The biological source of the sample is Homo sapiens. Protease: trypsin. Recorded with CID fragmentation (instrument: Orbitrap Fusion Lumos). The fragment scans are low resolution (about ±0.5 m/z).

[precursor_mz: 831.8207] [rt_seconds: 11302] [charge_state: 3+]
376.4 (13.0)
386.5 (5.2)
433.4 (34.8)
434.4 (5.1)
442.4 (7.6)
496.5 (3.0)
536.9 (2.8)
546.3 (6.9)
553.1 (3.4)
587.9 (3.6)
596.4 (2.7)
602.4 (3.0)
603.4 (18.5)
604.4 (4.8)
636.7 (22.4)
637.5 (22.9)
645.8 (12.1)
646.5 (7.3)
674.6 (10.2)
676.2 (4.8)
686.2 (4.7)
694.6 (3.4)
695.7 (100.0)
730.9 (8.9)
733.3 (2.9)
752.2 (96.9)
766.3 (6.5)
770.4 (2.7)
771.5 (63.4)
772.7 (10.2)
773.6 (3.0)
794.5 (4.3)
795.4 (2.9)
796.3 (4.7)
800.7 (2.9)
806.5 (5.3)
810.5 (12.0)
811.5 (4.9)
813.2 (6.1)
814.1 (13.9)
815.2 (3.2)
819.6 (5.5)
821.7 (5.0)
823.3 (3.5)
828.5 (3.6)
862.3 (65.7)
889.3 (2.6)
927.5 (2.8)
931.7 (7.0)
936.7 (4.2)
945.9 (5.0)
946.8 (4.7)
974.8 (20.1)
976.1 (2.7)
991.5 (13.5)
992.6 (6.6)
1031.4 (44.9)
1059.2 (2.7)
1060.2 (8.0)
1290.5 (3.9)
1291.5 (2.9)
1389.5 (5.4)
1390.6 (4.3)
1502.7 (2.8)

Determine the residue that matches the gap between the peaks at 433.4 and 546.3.
Delta = 112.9; match: leucine or isoleucine (L/I) (residue mass 113.1).

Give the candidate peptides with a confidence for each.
{"[TMT6plex]-VLPGPFSYTVVLYGPAGLGK[TMT6plex]": "confident, 99%"}

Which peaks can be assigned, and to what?
y1 (376.4); y6(2+) (386.5); y2 (433.4); y2+i (434.4); b2 (442.4); y8(2+) (496.5); y3 (546.3); y9(2+) (553.1); b4 (596.4); y10(2+) (602.4); y4 (603.4); y4+i (604.4); b10-H2O(2+) (636.7); b10(2+) (645.8); y5 (674.6); b11(2+) (695.7); b12(2+) (752.2); y6 (771.5); y6+i (772.7); y7-H2O (810.5); y7 (828.5); b14(2+) (862.3); b7 (927.5); b17(2+) (974.8); y8 (991.5); y8+i (992.6); b18(2+) (1031.4)

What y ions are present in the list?
y1, y2, y3, y4, y5, y6, y7, y8, y9 and y10.

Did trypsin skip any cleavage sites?
No, none.

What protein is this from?
NACHT, LRR and PYD domains-containing protein 2 (NLRP2, Q9NX02), residues 200 to 219.